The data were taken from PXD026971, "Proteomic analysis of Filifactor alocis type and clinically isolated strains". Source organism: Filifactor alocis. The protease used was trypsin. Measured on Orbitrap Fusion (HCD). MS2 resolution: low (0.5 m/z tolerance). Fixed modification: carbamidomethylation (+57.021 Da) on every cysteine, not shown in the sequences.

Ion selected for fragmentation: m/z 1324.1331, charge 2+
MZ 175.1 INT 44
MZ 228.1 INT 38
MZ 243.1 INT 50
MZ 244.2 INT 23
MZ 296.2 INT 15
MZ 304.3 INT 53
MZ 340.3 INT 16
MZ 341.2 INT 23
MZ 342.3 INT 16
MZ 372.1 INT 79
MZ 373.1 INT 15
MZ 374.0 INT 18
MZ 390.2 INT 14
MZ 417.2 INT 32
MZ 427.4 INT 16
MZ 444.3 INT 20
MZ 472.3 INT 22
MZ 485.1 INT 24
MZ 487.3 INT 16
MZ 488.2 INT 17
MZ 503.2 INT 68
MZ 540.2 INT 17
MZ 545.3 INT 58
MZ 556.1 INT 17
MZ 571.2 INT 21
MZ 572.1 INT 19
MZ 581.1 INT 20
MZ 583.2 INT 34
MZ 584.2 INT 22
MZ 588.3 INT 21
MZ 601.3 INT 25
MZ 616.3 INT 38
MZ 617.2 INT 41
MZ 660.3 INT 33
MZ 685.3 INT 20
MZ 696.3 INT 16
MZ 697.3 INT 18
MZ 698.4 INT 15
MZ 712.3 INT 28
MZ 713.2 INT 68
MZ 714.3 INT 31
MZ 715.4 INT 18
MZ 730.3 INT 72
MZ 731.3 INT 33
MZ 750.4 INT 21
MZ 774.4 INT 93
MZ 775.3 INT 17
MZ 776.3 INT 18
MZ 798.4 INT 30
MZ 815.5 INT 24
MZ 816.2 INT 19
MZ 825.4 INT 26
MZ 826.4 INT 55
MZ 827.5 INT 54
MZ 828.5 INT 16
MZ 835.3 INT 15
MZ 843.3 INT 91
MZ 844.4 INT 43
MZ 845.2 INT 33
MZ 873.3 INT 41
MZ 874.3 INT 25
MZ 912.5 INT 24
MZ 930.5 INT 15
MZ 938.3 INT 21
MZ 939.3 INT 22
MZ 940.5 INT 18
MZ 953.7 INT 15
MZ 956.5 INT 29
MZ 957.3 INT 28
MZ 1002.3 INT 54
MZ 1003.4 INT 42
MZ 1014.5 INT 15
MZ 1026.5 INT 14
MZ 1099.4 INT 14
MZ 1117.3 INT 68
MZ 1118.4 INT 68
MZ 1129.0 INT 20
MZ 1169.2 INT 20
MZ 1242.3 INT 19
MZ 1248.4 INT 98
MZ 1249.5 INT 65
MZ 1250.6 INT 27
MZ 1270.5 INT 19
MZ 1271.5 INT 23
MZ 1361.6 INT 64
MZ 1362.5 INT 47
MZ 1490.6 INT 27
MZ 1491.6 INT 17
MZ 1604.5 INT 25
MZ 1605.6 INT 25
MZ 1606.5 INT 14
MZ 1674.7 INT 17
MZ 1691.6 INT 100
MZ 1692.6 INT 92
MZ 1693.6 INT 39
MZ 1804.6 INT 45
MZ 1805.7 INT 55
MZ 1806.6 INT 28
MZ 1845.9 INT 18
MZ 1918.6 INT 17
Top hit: LEEMLNIISNELMDEVNDQLER, confident, 99%
Elemental formula: C110H183N29O42S2; Monoisotopic mass: 2646.2517 Da; Precursor mass error: -0.0 ppm; Share of listed intensity explained: 64%; Bond coverage: 20 of 21; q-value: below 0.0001; Protein: Transcriptional regulator, MarR family (HMPREF0389_01223, D6GSY6); Protein positions: 145-166
What each peak is: [(175.1, "y1"), (243.1, "b2"), (304.3, "y2"), (372.1, "b3"), (373.1, "b3+i"), (417.2, "y3"), (485.1, "b4-H2O"), (503.2, "b4"), (545.3, "y4"), (588.3, "a5"), (616.3, "b5"), (660.3, "y5"), (712.3, "b6-H2O"), (713.2, "b6-NH3"), (714.3, "b6-NH3+i"), (730.3, "b6"), (731.3, "b6+i"), (774.4, "y6"), (775.3, "y6+i"), (815.5, "a7"), (825.4, "b7-H2O"), (826.4, "b7-NH3"), (843.3, "b7"), (844.4, "b7+i"), (873.3, "y7"), (874.3, "y7+i"), (938.3, "b8-H2O"), (939.3, "b8-NH3"), (956.5, "b8"), (1002.3, "y8"), (1003.4, "y8+i"), (1026.5, "b9-NH3"), (1099.4, "y9-H2O"), (1117.3, "y9"), (1248.4, "y10"), (1249.5, "y10+i"), (1361.6, "y11"), (1362.5, "y11+i"), (1490.6, "y12"), (1491.6, "y12+i"), (1604.5, "y13"), (1605.6, "y13+i"), (1674.7, "y14-NH3"), (1691.6, "y14"), (1692.6, "y14+i"), (1804.6, "y15"), (1805.7, "y15+i")]